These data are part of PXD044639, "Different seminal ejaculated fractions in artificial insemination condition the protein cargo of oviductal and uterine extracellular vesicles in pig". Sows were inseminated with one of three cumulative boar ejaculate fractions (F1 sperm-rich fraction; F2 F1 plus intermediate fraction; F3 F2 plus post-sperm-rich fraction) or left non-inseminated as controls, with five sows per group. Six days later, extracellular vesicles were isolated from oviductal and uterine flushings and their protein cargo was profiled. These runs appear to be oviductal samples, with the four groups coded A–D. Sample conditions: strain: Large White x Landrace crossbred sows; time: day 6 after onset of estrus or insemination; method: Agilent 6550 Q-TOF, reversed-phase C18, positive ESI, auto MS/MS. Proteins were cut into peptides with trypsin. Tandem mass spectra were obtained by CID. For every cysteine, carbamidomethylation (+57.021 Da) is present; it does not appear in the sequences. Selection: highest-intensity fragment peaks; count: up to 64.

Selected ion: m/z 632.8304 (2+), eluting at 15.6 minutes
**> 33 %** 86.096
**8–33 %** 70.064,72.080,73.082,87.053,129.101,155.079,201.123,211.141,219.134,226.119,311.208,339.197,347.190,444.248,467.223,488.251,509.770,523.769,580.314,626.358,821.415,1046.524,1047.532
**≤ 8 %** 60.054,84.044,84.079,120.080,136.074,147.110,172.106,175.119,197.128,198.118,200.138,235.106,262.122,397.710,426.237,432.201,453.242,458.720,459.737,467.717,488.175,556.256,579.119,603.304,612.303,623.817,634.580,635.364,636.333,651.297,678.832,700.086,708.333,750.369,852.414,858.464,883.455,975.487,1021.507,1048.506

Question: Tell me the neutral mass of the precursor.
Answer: Applying (m/z − 1.00728) × 2 yields 1263.646 Da.

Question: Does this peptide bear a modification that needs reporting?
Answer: No, none to report.

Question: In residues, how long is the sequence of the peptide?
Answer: It contains 13 residues.

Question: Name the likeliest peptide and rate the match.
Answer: AVGHLDDLPGALS 99%

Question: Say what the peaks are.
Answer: 70.064 [immonium P], 72.080 [immonium V], 86.096 [immonium L/I], 200.138 [a3], 201.123 [y2-H2O], 219.134 [y2], 226.119 [internal-PGA], 347.190 [y4], 426.237 [y5-H2O], 444.248 [y5], 459.737 [b9++], 488.251 [b10++], 523.769 [b11++], 580.314 [b12++], 623.817 [p-H2O++], 708.333 [b7], 821.415 [b8], 975.487 [b10], 1046.524 [b11], 1047.532 [b11 iso1]

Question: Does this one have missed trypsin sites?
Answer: No.

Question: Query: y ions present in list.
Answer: y2, y4 and y5.

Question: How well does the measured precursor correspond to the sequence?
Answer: A theoretical m/z of 632.8302 puts the error at +0.3 ppm.